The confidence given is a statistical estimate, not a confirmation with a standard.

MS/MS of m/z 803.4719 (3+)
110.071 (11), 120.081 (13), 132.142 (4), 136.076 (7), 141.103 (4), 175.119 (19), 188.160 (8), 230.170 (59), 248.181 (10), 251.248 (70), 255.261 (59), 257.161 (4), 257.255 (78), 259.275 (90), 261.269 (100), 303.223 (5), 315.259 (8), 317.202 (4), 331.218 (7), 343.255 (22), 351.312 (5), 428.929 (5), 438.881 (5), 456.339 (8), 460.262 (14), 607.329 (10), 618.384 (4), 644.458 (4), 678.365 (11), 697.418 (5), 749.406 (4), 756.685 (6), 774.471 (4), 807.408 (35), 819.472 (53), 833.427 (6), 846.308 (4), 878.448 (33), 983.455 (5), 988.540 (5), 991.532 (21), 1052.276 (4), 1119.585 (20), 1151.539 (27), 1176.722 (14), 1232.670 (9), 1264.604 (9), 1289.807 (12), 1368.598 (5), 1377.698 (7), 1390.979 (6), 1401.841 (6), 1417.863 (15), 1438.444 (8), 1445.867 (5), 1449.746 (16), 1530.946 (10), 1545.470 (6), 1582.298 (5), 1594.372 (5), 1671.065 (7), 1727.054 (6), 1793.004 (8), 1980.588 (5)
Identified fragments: 175.119 is y1 | 819.472 is y7 | 1176.722 is y8 | 1289.807 is y9 | 1417.863 is y10 | 1530.946 is y11 | 331.218 is b1 | 460.262 is b2 | 607.329 is b3 | 678.365 is b4 | 807.408 is b5 | 878.448 is b6 | 991.532 is b7 | 1119.585 is b8 | 1232.670 is b9 | 257.161 is y2-NH3 | 303.223 is a1 | 120.081 is imm. F | 230.170 is whole tag
Best hit: (tmt)-TEFAEALQLK(tmt)PTSLFVR (prob. 0.99)
Modified residues: a TMT 6/10/11-plex tag on the N-terminus and a TMT 6/10/11-plex tag on K10
Molecular formula: C106[13C]8H184N24[15N]2O30
Calculated monoisotopic mass: 2407.3881 Da
Share of listed intensity explained: 35%
Backbone bonds with an ion: 11 of 16
Organism: Mytilus galloprovincialis
Residues whose order the peaks leave open: P11-V16

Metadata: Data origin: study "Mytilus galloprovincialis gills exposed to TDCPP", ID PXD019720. The sample comes from Mytilus galloprovincialis. Experimental condition: run type: fraction series; material: gills; mixed conditions: control, solvent control (acetone) and TDCPP 10 µg/L at 7 and 28 days; extract: high pH reversed-phase peptide fraction; fraction: fraction 8. Enzyme: trypsin. Measured on LTQ Orbitrap Elite.